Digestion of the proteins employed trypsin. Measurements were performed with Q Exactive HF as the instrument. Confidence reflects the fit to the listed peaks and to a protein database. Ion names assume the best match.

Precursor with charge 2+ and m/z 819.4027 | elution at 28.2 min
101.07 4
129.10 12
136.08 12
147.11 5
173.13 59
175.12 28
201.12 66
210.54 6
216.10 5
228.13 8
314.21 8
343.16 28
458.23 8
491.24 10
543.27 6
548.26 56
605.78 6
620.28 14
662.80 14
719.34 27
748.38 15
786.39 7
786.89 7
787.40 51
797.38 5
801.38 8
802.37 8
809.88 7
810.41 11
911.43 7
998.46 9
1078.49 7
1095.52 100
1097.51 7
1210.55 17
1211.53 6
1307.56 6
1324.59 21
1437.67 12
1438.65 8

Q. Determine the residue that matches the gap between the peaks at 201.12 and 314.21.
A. The separation is 113.09, consistent with leucine or isoleucine (L/I) at residue mass 113.08.

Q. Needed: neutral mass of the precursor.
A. With 1.00728 as the proton mass, (m/z − 1.00728) × 2 = 1636.791 Da.

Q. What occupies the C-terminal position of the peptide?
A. Arginine, R.

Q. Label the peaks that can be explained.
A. {"y1 +R": 175.12, "y4 +NAM": 491.24, "y5 +E": 620.28, "y6 +K": 748.38, "y7 +Y": 911.43, "y8 +S": 998.46, "y9 +P": 1095.52, "y9^2": 548.26, "y10 +D": 1210.55, "y11 +N": 1324.59, "y11^2": 662.80, "y12 +I": 1437.67, "y12^2": 719.34, "b2 +TV": 201.12, "b3 +I": 314.21, "b5 +ND": 543.27, "y9-17": 1078.49, "y11-17": 1307.56, "a2": 173.13, "int(IN)": 228.13, "int(IND)": 343.16, "immonium Y": 136.08}

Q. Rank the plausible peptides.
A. TVINDPSYKENAMR
ID confidence: near certain
Other contenders: nothing close

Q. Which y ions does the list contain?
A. y1, y4, y5, y6, y7, y8, y9, y10, y11 and y12.

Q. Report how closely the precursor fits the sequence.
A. Calc. m/z 819.4012, error +1.8 ppm.

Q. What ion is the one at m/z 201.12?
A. mz=201.12; ion=b2; description=the first 2 residues (TV), charge 1+

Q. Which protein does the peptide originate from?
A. UDP-glucuronosyltransferase (Ugt2b1, Q8R084), residues 432 to 445.